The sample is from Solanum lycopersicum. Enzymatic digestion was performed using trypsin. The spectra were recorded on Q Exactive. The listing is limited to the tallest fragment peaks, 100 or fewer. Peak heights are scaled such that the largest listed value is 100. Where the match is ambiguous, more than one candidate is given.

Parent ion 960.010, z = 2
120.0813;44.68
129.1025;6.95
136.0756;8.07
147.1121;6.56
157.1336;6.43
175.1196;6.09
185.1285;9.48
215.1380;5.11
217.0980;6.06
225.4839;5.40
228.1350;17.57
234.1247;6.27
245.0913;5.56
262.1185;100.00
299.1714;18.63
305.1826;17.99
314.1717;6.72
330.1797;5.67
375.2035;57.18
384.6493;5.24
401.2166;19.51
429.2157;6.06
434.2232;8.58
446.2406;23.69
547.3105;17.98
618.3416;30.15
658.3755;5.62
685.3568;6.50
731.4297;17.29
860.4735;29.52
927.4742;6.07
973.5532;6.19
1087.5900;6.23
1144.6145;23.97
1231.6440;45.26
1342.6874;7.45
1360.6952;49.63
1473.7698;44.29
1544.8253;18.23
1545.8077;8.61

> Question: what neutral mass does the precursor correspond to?
1918.005 Da, where the mass equals 2 times (m/z − 1.00728).

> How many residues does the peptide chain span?
It contains 18 residues.

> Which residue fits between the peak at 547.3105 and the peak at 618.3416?
Gap 71.0311: alanine (A), residue mass 71.0371.

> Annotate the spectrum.
F immonium: 120.0813
y1-H2O: 129.1025
y1: 147.1121
int LA-CO: 157.1336
int LA: 185.1285
int NL: 228.1350
a2: 234.1247
b2-NH3: 245.0913
b2: 262.1185
int NLA: 299.1714
y3: 305.1826
int ALE: 314.1717
b3: 375.2035
b4-NH3: 429.2157
y4: 434.2232
b4: 446.2406
y5: 547.3105
y6: 618.3416
y7: 731.4297
y8: 860.4735
y9: 973.5532
y10: 1087.5900
y11: 1144.6145
y12: 1231.6440
y13-H2O: 1342.6874
y13: 1360.6952
y14: 1473.7698
y15: 1544.8253

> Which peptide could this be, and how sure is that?
FNLALESGNIEIALESAK
Assignment confidence: 99%

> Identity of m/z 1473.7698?
Ion: y14. m/z: 1473.7698. Corresponds to the last 14 residues (LESGNIEIALESAK), charge 1+.